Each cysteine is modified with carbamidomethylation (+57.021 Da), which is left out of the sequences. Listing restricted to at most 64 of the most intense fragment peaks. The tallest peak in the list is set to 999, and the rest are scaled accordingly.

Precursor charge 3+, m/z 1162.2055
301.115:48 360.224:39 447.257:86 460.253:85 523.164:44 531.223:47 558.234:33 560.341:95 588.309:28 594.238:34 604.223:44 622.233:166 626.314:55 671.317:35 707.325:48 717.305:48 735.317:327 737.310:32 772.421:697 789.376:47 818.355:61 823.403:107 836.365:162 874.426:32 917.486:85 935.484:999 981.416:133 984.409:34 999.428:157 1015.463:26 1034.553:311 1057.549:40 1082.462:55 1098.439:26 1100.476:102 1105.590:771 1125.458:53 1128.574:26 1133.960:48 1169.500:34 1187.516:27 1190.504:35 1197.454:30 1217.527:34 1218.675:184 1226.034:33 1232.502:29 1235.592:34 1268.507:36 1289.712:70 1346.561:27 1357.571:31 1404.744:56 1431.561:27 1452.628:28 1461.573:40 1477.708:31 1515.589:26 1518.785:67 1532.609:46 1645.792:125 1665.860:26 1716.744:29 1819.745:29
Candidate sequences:
  AGM(+15.99)SCVITYTSSTSDQNFNDAIAVYPDLSNVK (prob. 99%)
Modified residues: oxidation on M3
Chemical formula: C148H230N38O55S2
Explained intensity: 79%
Bonds covered: 19 of 31
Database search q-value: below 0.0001
From protein: Haloacid dehalogenase-like hydrolase domain-containing protein At4g39970 (At4g39970, Q680K2)
Residues: 270-301
Fragment matches:
* 935.484 = y8
* 1105.590 = y10
* 772.421 = y7
* 735.317 = b7
* 1034.553 = y9
* 1218.675 = y11
* 622.233 = b6
* 836.365 = b8
* 999.428 = b9
* 981.416 = b9-H2O
* 1100.476 = b10
* 560.341 = y5
* 447.257 = y4
* 1289.712 = y12
* 1518.785 = y14
* 818.355 = b8-H2O
* 1404.744 = y13
* 626.314 = internal PDLSNV
* 1082.462 = b10-H2O
* 301.115 = internal NDA
* 707.325 = a7
* 717.305 = b7-H2O
* 604.223 = b6-H2O
* 523.164 = b5
* 360.224 = y3
* 671.317 = b7-CH4SO
* 1169.500 = b11-H2O
* 594.238 = a6
* 558.234 = b6-CH4SO
* 1357.571 = b13-H2O
* 1819.745 = b17
* 1187.516 = b11
* 1665.860 = y15

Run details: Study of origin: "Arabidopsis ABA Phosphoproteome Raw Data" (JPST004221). The sample material stems from Arabidopsis thaliana. Experimental condition: strain: Col-0; genotype: wild type; material: shoot; treatment: abscisic acid (ABA); dose: 50 µM; time: 90 min; extract: phosphopeptide enrichment (HAMMOC). The proteins were cleaved with trypsin. These are HCD spectra acquired on Q Exactive.